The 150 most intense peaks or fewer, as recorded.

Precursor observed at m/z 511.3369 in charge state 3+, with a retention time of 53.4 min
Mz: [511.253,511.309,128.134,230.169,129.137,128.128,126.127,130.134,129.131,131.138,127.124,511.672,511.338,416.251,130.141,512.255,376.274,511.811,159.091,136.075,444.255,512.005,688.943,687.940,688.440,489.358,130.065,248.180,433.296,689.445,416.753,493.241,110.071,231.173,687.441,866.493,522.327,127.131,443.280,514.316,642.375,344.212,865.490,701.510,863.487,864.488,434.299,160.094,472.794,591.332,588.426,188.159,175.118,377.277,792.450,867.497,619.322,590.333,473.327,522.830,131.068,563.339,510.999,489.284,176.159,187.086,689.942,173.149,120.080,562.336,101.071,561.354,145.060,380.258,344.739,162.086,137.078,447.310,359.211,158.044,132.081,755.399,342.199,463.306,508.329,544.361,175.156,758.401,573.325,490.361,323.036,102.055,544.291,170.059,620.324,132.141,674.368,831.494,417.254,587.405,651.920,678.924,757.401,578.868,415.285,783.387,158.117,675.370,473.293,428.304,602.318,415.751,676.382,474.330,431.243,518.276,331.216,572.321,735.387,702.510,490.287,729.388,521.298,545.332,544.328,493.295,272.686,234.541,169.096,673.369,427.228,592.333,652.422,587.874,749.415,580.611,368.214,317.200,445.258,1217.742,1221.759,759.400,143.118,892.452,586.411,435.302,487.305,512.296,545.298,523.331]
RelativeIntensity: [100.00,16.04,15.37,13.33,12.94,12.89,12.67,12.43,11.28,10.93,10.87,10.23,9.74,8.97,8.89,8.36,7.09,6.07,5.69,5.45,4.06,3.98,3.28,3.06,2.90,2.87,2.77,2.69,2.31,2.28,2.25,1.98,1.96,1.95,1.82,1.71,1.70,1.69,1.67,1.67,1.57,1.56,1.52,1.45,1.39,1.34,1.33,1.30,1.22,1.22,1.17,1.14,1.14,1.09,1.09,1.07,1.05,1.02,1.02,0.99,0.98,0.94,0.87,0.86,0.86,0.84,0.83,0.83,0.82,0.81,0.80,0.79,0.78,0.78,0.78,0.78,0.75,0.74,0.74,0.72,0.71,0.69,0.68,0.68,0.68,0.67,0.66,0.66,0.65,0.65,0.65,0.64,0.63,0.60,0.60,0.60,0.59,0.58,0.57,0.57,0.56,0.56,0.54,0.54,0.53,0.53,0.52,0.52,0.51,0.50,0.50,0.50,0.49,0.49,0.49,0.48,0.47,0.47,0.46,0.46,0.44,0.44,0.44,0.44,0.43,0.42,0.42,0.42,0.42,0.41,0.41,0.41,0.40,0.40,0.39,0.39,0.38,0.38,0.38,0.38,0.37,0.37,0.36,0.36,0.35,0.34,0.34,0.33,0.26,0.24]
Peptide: (+229.16)-EK(+229.16)DIVIK(+229.16) [95%]
Mods: a TMT 6/10/11-plex tag on the N-terminus, a TMT 6/10/11-plex tag on K2 and a TMT 6/10/11-plex tag on K7; Mass error: -4.2 ppm; Intensity explained: 44%; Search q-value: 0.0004; From protein: Protein diaphanous homolog 1 (Diaph1, O08808); Residues: 106-112; Measured neutral mass: 1530.989 Da
Marked peaks:
* 376.274 = y1
* 489.358 = y2
* 588.426 = y3
* 701.510 = y4
* 587.405 = y6++
* 359.211 = b1
* 831.494 = b3
* 416.251 = b3++
* 472.794 = b4++
* 522.327 = b5++
* 578.868 = b6++
* 331.216 = a1
* 511.338 = precursor+++
* 102.055 = imm. E
* 230.169 = cleaved tag
* 126.127 = reporter ion
* 127.124 = reporter ion
* 127.131 = reporter ion
* 128.128 = reporter ion
* 128.134 = reporter ion
* 129.131 = reporter ion
* 129.137 = reporter ion
* 130.134 = reporter ion
* 130.141 = reporter ion
* 131.138 = reporter ion
* 132.141 = reporter ion 13C
* 231.173 = cleaved tag 13C
* 377.277 = y1 13C
* 416.753 = b3++ 13C
* 417.254 = b3++ 13C2
* 473.293 = b4++ 13C
* 490.361 = y2 13C
* 511.672 = precursor+++ 13C
* 512.005 = precursor+++ 13C2
* 522.830 = b5++ 13C
* 523.331 = b5++ 13C2
* 702.510 = y4 13C

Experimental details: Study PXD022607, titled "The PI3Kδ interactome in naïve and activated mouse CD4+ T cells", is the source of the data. Biological source: Mus musculus. Sample details: material: CD4+ T cell blasts; extract: streptavidin affinity purification; mixed: p110δ-AviTag vs control pull-down, unstimulated vs TCR-stimulated. Protein digestion was performed with trypsin. Instrument used: Q Exactive Plus. Fragmentation used: HCD.